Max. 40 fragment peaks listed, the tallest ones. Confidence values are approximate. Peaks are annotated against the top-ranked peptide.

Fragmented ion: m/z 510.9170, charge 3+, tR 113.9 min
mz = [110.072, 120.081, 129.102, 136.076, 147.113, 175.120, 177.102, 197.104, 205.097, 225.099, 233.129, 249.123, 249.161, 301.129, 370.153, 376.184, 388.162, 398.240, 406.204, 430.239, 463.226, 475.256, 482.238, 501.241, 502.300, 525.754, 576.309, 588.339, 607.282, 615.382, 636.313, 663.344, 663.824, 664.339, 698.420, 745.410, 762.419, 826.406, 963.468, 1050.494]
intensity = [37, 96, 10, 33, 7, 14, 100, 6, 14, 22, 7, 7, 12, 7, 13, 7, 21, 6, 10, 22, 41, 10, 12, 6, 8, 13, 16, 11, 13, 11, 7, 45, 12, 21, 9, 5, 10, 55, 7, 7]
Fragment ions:
y1 +R 175.120
y4 +GSS 406.204
y5 +G 463.226
y6 +L 576.309
y7 +S 663.344
y8 +Y 826.406
y9 +H 963.468
y9(2+) 482.238
y10 +S 1050.494
y10(2+) 525.754
y11(2+) +Y 607.282
y12(2+) +I 663.824
b2 +GF 205.097
a2 177.102
internal SH-28 197.104
internal SH 225.099
internal HY 301.129
internal YSH-18 370.153
internal YSH 388.162
H immonium 110.072
F immonium 120.081
Y immonium 136.076
Candidates, best first:
1. GFIYSHYSLGGSSR 99%
PTMs: none; Chemical formula: C69H99N19O21; Monoisotopic mass: 1529.7263 Da; Precursor mass error: +1.9 ppm; Matched intensity: 77%; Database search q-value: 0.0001

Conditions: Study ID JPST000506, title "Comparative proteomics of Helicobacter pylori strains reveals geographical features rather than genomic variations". Recorded for this sample: organism: Helicobacter pylori. Enzymatic digestion was performed using trypsin.